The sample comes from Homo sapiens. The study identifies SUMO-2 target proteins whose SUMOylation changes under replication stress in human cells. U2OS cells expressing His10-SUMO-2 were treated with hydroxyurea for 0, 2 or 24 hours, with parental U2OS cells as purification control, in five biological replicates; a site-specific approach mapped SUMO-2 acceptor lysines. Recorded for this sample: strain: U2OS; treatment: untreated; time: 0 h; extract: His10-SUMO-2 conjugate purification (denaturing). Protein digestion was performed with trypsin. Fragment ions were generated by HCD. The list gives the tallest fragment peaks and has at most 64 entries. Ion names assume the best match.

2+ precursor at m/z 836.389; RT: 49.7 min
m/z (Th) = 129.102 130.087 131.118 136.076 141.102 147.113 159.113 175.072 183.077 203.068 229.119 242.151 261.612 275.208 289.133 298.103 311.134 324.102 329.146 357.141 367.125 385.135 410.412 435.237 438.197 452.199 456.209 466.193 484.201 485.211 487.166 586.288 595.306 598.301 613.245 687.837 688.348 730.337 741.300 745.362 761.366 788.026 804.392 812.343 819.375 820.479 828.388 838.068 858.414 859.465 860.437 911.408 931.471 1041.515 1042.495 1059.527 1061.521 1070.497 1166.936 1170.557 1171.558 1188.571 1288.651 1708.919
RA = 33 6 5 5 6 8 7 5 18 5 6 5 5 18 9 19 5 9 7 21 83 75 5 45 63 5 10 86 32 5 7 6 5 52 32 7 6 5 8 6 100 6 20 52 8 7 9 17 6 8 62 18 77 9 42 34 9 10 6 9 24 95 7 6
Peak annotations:
761.37  y5
1188.57  y9
466.19  b5-H2O
367.13  b4-H2O
931.47  y7
385.14  b4
860.44  y6
598.30  y4
812.34  b8
435.24  y3
1042.50  y8-NH3
1059.53  y8
129.10  y1-H2O
484.20  b5
613.25  b6
1171.56  y9-NH3
357.14  a4
298.10  b3
183.08  b2
275.21  y2
911.41  b9
456.21  a5
324.10  internal YC[Carbamidomethyl]
1170.56  y9-H2O
289.13  internal C[Carbamidomethyl]K
741.30  b7
147.11  y1
329.15  internal EQA
687.84  y11 2+
487.17  internal YYC[Carbamidomethyl]
130.09  y1-NH3
229.12  internal VE
452.20  internal YC[Carbamidomethyl]K
175.07  internal DS-CO
311.13  internal EQA-H2O
136.08  Imm-Y
203.07  internal DS
ID: [Gln->pyro-Glu]-QADSVEQAVYYC[Carbamidomethyl]KK
Match confidence: confident
Modified residues: cyclisation to pyroglutamate on the N-terminus and carbamidomethylation on C12 | Molecular formula: C73H110N18O25S | Calculated mass: 1670.7610 Da | Share of listed intensity explained: 82% | From protein: Activity-dependent neuroprotector homeobox protein (ADNP, Q9H2P0) | Species: Homo sapiens | Order not shown by the fragments: Q1-A2